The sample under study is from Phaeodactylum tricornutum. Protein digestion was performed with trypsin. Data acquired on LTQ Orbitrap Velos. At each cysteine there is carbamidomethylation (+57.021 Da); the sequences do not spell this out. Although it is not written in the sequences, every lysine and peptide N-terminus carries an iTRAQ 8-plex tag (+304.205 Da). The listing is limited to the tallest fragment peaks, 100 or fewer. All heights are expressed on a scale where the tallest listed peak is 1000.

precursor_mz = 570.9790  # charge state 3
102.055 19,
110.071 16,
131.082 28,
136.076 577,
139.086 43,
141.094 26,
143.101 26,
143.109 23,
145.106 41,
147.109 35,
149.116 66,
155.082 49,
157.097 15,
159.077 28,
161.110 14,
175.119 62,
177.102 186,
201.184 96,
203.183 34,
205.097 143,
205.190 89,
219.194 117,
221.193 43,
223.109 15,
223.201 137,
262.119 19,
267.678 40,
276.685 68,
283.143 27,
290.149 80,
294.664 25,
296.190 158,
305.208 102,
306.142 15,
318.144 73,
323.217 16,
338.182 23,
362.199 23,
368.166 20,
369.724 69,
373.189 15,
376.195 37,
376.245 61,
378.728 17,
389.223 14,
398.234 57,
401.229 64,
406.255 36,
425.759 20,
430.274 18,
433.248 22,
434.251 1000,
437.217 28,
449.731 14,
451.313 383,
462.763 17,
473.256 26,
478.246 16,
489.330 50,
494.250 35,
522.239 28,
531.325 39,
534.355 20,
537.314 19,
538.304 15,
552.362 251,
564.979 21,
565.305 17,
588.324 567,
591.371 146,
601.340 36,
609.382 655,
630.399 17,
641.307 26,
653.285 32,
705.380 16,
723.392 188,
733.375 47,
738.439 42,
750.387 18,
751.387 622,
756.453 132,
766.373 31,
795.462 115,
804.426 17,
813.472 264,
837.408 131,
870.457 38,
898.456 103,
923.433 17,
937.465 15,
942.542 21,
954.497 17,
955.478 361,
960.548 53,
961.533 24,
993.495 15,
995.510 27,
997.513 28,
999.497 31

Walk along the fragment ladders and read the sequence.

The neutral mass calculated from the precursor m/z 570.9790 and charge 3+ is 1709.915 Da.

y series from the C-terminal end, starting value H2O + H+ (19.018):
y1 451.313: +432.295 = K(+304.21)
y2 552.362: +101.049 = T
y3 609.382: +57.020 = G
y4 756.453: +147.071 = F
y5 813.472: +57.019 = G
y6 960.548: +147.076 = F
Taking the last y ion from MH+ leaves 750.37 = a gap, not read here

b series | from N-terminus | start H+ (1.007):
b1 434.251: +433.244 = E with the terminal +304.21
b3 588.324: +154.073 = perhaps G + P (order unknown)
b4 751.387: +163.063 = Y
b5 898.456: +147.069 = F
b6 955.478: +57.022 = G

Together the steps give E[154.073 Da]YFGFGTK, with each open stretch written as its mass.

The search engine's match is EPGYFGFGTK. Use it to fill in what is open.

The gap of 154.073 is PG, calculated 154.074.
Peptide mass: 1709.924 Da (calculated).

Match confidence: 99%
Annotation: E immonium at 102.055 | internal-GT-CO at 131.082 | Y immonium at 136.076 | internal-PG at 155.082 | internal-GT at 159.077 | internal-FG-CO at 177.102 | internal-FG at 205.097 | internal-GFG at 262.119 | y2-H2O++ at 267.678 | y2++ at 276.685 | y3-H2O++ at 296.190 | cleaved tag at 305.208 | internal-FGT at 306.142 | internal-PGY at 318.144 | y4-H2O++ at 369.724 | y4++ at 378.728 | y5-H2O++ at 398.234 | a1+ at 406.255 | b1+ at 434.251 | y1+ at 451.313 | y2-H2O+ at 534.355 | y2+ at 552.362 | prec-H2O+++ at 564.979 | prec-NH3+++ at 565.305 | b3+ at 588.324 | y3-H2O+ at 591.371 | y3+ at 609.382 | a4+ at 723.392 | b4-H2O+ at 733.375 | y4-H2O+ at 738.439 | b4+ at 751.387 | y4+ at 756.453 | y5-H2O+ at 795.462 | y5+ at 813.472 | a5+ at 870.457 | b5+ at 898.456 | b6-H2O+ at 937.465 | b6+ at 955.478 | y6+ at 960.548